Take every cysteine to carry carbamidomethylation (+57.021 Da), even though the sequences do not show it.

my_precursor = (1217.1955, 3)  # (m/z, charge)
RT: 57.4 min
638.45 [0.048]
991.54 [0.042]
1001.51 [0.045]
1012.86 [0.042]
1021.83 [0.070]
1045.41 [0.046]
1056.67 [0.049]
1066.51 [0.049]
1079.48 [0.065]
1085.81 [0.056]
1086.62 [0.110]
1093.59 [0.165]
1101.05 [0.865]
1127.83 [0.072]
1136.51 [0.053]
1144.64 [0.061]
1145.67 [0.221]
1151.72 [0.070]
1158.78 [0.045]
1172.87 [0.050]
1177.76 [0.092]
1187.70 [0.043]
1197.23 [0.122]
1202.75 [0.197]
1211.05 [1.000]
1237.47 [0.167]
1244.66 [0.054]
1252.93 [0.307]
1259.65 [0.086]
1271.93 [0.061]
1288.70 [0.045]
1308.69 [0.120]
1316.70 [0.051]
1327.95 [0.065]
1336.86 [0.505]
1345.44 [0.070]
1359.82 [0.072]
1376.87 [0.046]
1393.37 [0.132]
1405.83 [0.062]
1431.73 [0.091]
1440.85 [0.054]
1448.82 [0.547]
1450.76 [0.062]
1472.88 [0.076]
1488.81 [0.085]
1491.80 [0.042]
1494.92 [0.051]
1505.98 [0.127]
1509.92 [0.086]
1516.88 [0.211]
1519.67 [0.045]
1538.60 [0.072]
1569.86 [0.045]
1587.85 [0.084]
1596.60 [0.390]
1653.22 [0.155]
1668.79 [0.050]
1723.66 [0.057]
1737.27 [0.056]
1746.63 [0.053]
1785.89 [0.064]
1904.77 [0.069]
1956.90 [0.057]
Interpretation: SGTVICSCLPGYTGPRCDECAPGYYGNPWQAR
Estimated probability: 0.90
PTMs: only the fixed ones
Theoretical neutral mass: 3648.5643 Da
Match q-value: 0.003
Neutral mass: 3648.565 Da
Ions assigned: y20++ (1177.76) | y21++ (1259.65) | y11+ (1308.69) | y23++ (1336.86) | y24++ (1393.37) | y26++ (1516.88) | y27-H2O++ (1587.85) | y27++ (1596.60) | y28++ (1653.22) | y14+ (1668.79)

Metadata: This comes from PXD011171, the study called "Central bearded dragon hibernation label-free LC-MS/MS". The biological source of the sample is Pogona vitticeps. Digestion was done with trypsin. Source instrument: Orbitrap Fusion Lumos. MS2 resolution: low (0.5 m/z tolerance).